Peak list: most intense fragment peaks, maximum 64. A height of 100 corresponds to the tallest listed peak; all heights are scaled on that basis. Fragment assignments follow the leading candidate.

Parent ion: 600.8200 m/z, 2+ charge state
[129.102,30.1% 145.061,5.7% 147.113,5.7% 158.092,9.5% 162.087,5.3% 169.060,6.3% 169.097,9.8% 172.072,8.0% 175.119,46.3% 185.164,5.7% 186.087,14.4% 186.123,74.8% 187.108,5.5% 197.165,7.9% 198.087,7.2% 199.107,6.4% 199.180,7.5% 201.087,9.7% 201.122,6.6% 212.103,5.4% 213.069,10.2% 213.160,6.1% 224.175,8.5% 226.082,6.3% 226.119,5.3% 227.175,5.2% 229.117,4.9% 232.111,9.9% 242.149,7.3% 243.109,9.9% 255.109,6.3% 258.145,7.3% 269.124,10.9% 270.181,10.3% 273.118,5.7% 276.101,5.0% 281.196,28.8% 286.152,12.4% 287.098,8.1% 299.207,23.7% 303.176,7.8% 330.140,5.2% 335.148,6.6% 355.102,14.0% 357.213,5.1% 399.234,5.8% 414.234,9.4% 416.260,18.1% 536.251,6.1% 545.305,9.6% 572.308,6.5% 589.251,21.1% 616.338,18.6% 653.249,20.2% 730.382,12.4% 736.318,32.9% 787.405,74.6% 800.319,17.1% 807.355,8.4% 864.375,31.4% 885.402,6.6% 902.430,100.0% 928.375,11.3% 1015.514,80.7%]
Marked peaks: 175.119 y1 +R; 303.176 y2 +Q; 416.260 y3 +L; 545.305 y4 +E; 616.338 y5 +A; 730.382 y6 +N; 787.405 y7 +G; 902.430 y8 +D; 1015.514 y9 +L; 572.308 y10++ +K; 186.123 b2 +GK; 299.207 b3 +L; 414.234 b4 +D; 158.092 y1-NH3; 286.152 y2-NH3; 399.234 y3-NH3; 885.402 y8-NH3; 169.097 b2-NH3; 281.196 b3-H2O; 172.072 GN internal; 186.087 NA internal; 201.087 AE internal; 201.122 LD-CO internal; 229.117 LD internal; 242.149 LQ internal; 243.109 GNA internal; 287.098 DGN internal; 357.213 KLD internal
Hits:
1. GKLDGNAELQR: 99%
Mods: none | Molecular formula: C49H85N17O18 | Matched intensity: 63% | Bond coverage: 10 of 10 | Order not fixed by the main ion series: none

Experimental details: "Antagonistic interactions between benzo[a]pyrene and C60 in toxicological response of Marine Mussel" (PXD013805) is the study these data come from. The sample was obtained from Mytilus galloprovincialis. Sample conditions: material: digestive gland. The enzyme used for digestion was trypsin. Instrument of acquisition: LTQ Orbitrap Velos.